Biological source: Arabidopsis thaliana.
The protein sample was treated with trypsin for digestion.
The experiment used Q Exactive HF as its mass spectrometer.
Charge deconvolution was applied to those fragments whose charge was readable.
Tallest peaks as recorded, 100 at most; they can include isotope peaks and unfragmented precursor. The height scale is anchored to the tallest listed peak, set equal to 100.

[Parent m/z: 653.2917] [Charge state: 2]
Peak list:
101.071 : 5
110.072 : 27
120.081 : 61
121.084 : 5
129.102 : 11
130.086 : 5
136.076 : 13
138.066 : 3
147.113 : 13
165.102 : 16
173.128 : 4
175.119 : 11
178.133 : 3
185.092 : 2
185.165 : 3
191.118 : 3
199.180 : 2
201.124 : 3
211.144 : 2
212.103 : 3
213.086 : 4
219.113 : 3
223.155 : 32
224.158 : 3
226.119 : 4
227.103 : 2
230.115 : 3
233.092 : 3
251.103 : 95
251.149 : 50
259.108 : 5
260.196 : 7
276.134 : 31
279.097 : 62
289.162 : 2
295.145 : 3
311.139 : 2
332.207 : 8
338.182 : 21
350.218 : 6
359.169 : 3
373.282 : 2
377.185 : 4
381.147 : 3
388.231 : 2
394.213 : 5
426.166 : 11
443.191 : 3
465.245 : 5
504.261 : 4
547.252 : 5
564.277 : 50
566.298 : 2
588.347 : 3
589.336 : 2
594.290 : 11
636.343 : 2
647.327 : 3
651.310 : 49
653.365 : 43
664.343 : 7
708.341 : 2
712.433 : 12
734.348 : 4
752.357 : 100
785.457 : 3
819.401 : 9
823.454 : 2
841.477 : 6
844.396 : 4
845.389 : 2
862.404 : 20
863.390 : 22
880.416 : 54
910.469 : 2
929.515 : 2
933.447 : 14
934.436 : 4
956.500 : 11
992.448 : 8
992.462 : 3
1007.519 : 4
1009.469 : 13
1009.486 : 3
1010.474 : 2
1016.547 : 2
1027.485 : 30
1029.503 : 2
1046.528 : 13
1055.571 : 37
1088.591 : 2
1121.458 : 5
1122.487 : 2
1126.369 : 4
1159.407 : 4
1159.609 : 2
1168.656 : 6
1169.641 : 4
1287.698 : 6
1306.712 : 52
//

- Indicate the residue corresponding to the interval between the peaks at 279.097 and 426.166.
  The spacing comes out at 147.069. That corresponds to phenylalanine (F), residue mass 147.068.

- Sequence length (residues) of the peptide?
  Length: 10 residues.

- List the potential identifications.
  DYFQTSPEYR 99%

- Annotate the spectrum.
  101.071 = imm Q; 120.081 = imm F; 121.084 = imm F M+1; 136.076 = imm Y; 175.119 = y(1); 185.092 = internal SP; 212.103 = internal QT-18; 227.103 = internal PE; 230.115 = internal QT; 251.103 = a(2); 276.134 = internal FQ; 279.097 = b(2); 311.139 = internal YF; 338.182 = y(2); 359.169 = internal FQT-18; 377.185 = internal FQT; 426.166 = b(3); 547.252 = y(4)-17; 564.277 = y(4); 651.310 = y(5); 734.348 = y(6)-18; 752.357 = y(6); 862.404 = y(7)-18; 863.390 = y(7)-17; 880.416 = y(7); 1009.469 = y(8)-18; 1010.474 = y(8)-18 M+1; 1027.485 = y(8)